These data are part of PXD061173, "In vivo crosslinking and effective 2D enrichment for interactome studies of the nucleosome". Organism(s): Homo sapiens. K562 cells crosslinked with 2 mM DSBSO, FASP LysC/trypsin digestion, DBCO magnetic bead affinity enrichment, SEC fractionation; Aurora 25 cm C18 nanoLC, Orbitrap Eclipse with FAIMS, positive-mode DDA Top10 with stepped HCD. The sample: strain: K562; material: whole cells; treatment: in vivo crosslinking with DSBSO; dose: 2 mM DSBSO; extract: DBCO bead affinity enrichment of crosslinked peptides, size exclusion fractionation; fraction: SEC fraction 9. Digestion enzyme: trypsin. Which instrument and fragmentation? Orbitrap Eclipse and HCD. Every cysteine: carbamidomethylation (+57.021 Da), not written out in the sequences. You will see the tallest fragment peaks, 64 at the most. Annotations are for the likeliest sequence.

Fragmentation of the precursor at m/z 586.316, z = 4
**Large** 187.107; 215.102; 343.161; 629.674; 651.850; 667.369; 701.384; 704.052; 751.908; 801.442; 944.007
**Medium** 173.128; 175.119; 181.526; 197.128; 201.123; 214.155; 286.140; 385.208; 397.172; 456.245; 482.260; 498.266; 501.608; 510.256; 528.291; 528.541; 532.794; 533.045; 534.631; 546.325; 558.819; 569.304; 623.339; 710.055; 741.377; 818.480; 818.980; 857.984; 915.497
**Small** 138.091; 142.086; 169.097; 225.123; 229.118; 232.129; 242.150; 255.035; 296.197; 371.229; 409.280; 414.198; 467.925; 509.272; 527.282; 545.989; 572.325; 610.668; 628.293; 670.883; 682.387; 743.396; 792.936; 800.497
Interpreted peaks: {"175.119": "y_1", "800.497": "y_7", "558.819": "y_9^2", "623.339": "y_10^2", "651.850": "y_11^2", "701.384": "y_12^2", "467.925": "y_12^3", "751.908": "y_13^2", "501.608": "y_13^3", "801.442": "y_14^2", "534.631": "y_14^3", "857.984": "y_15^2", "572.325": "y_15^3", "915.497": "y_16^2", "610.668": "y_16^3", "944.007": "y_17^2", "629.674": "y_17^3", "667.369": "y_18^3", "710.055": "y_19^3", "532.794": "y_19^4", "215.102": "b_2", "343.161": "b_3", "456.245": "b_4", "628.293": "b_6", "741.377": "b_7", "743.396": "y_13-NH3^2", "792.936": "y_14-NH3^2", "187.107": "a_2", "173.128": "int. VT-CO", "201.123": "int. VT", "214.155": "int. QI-CO", "229.118": "int. DI", "242.150": "int. QI", "286.140": "int. IGD", "385.208": "int. GDIV", "414.198": "int. QIGD", "533.045": "y_19^4 isotope"}
Putative peptide: DVQIGDIVTVGECRPLSKTVR
P(correct): 99%
Alternative assignments: none in contention
Formula: C99H172N30O33S | Share of listed intensity explained: 79% | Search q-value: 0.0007 | Source protein: Small ribosomal subunit protein uS17 (RPS11, P62280) | Position in protein: 119-139 | Stretches of unproven order: D1-V2, C13-R14, P15-V20